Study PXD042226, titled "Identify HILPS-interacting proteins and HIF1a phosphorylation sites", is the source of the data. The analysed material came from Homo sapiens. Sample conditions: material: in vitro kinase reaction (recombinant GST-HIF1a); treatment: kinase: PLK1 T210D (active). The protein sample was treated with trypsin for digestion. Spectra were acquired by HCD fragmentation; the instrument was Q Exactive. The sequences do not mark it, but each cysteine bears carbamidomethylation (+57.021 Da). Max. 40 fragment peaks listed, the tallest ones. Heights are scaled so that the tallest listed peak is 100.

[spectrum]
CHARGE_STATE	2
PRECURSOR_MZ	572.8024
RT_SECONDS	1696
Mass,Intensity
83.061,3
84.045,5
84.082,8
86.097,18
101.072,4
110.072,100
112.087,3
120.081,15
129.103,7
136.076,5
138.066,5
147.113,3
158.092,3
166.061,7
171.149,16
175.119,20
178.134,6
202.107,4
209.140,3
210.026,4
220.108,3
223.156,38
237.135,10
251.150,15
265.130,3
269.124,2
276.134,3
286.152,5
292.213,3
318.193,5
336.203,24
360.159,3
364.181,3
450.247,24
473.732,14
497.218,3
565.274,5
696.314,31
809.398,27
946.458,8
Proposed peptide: VVHIMDFQR
Estimated probability: 99%
Modified residues: none | Elemental formula: C51H81N15O13S | Calculated mass: 1143.5859 Da | Precursor mass error: +3.8 ppm | Explained intensity: 86% | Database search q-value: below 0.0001 | Organism: Homo sapiens | Measured neutral mass: 1143.590 Da | Residues the ladder does not order: F7-Q8
Peak identities: imm. Q-17 at 84.05, imm. L/I at 86.10, imm. Q at 101.07, imm. H at 110.07, imm. R-17 at 112.09, imm. F at 120.08, y1-17 at 158.09, a2 at 171.15, y1 at 175.12, internal VH-28 at 209.14, internal HI-28 at 223.16, internal VH at 237.14, internal HI at 251.15, internal FQ at 276.13, y2-17 at 286.15, b3-18 at 318.19, b3 at 336.20, internal IMD at 360.16, y3 at 450.25, y7(2+) at 473.73, internal HIMD at 497.22, y4 at 565.27, y5 at 696.31, y6 at 809.40, y7 at 946.46